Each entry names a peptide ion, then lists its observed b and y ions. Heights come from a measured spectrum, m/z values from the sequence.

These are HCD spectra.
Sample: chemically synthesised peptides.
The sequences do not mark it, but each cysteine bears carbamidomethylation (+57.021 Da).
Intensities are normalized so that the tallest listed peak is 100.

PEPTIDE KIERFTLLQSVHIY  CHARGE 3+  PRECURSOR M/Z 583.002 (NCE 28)
182.081 79 y1
242.186 6 b2
295.165 43 y2
373.695 4 y6^2+
388.227 7 b6^2+
430.237 9 y7^2+
432.224 19 y3
444.769 29 b7^2+
501.311 35 b8^2+
531.293 4 y4
565.340 22 b9^2+
608.856 15 b10^2+
618.325 26 y5
658.390 29 b11^2+
674.398 1 b5
726.920 100 b12^2+
746.383 28 y6
753.409 32 y12^2+
783.462 9 b13^2+
809.951 46 y13^2+
859.467 13 y7
888.530 12 b7
1315.773 4 b11

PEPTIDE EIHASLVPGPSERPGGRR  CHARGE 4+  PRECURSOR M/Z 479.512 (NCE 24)
175.119 3 y1
226.119 3 b4^2+
337.853 7 y9^3+
375.711 2 b7^2+
380.193 3 b3
389.211 100 y11^3+
422.234 2 y12^3+
451.230 8 b4
506.276 15 y9^2+
534.786 21 y10^2+
538.262 4 b5
558.305 2 y16^3+
583.313 93 y11^2+
632.847 1 y12^2+
651.346 19 b6
750.414 19 b7

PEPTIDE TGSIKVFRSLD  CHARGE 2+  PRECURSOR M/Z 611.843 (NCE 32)
159.076 17 b2
246.108 43 b3
432.751 20 y7^2+
445.266 5 b8^2+
488.782 5 b9^2+
489.293 7 y8^2+
490.262 9 y4
532.809 10 y9^2+
545.324 13 b10^2+
561.319 14 y10^2+
586.356 10 b6
637.330 50 y5
736.399 100 y6
864.494 88 y7
977.578 10 y8

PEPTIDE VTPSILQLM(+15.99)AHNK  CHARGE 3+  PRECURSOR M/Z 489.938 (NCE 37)
147.113 19 y1
201.123 100 b2
261.156 37 y2
298.176 78 b3
308.647 4 y5^2+
398.215 53 y3
469.252 44 y4
485.761 17 y8^2+
542.303 5 y9^2+
585.819 6 y10^2+
616.287 28 y5
729.371 40 y6
857.430 29 y7
970.514 42 y8
1083.598 5 y9
1170.630 12 y10

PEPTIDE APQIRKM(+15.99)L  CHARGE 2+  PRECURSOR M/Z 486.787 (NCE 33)
169.097 9 b2
279.137 5 y2
297.156 3 b3
402.742 6 y6^2+
407.232 2 y3
421.239 5 b7^2+
451.268 100 y7^2+
563.333 9 y4
566.341 3 b5
676.417 23 y5
694.436 9 b6
804.476 39 y6
901.529 7 y7

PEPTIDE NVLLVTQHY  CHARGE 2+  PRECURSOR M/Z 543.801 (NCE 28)
182.081 22 y1
214.119 58 b2
319.140 28 y2
327.203 39 b3
440.287 10 b4
447.199 5 y3
539.355 3 b5
548.246 26 y4
647.315 41 y5
760.399 61 y6
873.483 100 y7

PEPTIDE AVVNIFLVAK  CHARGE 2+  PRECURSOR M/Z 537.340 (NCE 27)
147.113 4 y1
171.113 71 b2
218.150 11 y2
270.181 12 b3
317.218 9 y3
384.224 7 b4
402.753 1 y7^2+
430.302 12 y4
452.287 19 y8^2+
497.308 4 b5
501.821 1 y9^2+
577.371 40 y5
690.455 31 y6
757.461 3 b7
804.498 78 y7
903.566 100 y8
1002.635 1 y9

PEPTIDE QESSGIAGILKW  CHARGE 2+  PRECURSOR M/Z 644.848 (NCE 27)
205.097 32 y1
258.108 43 b2
333.192 82 y2
345.140 10 b3
432.173 3 b4
446.276 47 y3
472.782 2 y9^2+
489.194 3 b5
516.298 3 y10^2+
542.803 10 b11^2+
559.360 8 y4
602.278 8 b6
616.382 60 y5
673.315 4 b7
687.419 100 y6
730.337 7 b8
800.503 15 y7
843.421 14 b9
857.524 36 y8
944.556 25 y9
956.505 13 b10
1031.588 76 y10
1084.600 2 b11
1160.631 9 y11

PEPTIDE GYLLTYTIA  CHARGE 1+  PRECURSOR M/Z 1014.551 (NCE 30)
203.139 4 y2
221.092 35 b2
334.176 100 b3
447.260 28 b4
548.308 21 b5
711.371 9 b6
812.419 5 b7

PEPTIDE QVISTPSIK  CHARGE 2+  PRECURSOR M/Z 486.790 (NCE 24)
147.113 10 y1
228.134 22 b2
260.197 2 y2
341.218 4 b3
347.229 2 y3
373.226 22 y7^2+
444.282 32 y4
545.329 23 y5
632.361 100 y6
745.445 87 y7
844.514 6 y8

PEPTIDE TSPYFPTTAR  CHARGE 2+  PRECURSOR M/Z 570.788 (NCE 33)
175.119 4 y1
189.087 10 b2
273.156 4 y5^2+
346.690 7 y6^2+
347.204 2 y3
448.251 3 y4
476.748 40 y8^2+
545.304 100 y5
692.373 67 y6
855.436 30 y7
952.489 29 y8
966.457 19 b9

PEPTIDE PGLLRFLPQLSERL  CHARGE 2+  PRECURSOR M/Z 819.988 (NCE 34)
132.102 3 y1
155.081 25 b2
268.166 42 b3
288.203 39 y2
381.250 11 b4
399.255 5 b7^2+
417.246 6 y3
447.782 6 b8^2+
504.278 11 y4
511.811 28 b9^2+
537.351 23 b5
568.353 6 b10^2+
617.362 9 y5
629.867 9 y10^2+
676.390 3 b12^2+
684.419 13 b6
686.409 5 y11^2+
742.951 6 y12^2+
745.420 4 y6
754.441 59 b13^2+
771.462 4 y13^2+
797.503 67 b7
842.473 100 y7
894.556 3 b8
955.557 28 y8
1022.615 24 b9
1102.625 53 y9
1135.699 17 b10
1222.731 8 b11
1351.773 26 b12

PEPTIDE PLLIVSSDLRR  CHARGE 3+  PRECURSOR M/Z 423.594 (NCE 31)
175.119 11 y1
211.144 26 b2
222.656 24 y3^2+
323.685 1 y5^2+
324.228 9 b3
367.201 6 y6^2+
416.735 25 y7^2+
437.312 2 b4
444.304 6 y3
473.277 42 y8^2+
529.819 100 y9^2+
586.362 48 y10^2+
733.395 4 y6
832.464 3 y7

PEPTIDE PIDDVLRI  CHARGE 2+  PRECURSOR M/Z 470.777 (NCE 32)
132.102 4 y1
211.144 12 b2
288.203 2 y2
326.171 3 b3
401.287 3 y3
441.198 4 b4
500.355 18 y4
540.266 2 b5
615.382 20 y5
730.409 100 y6
843.493 46 y7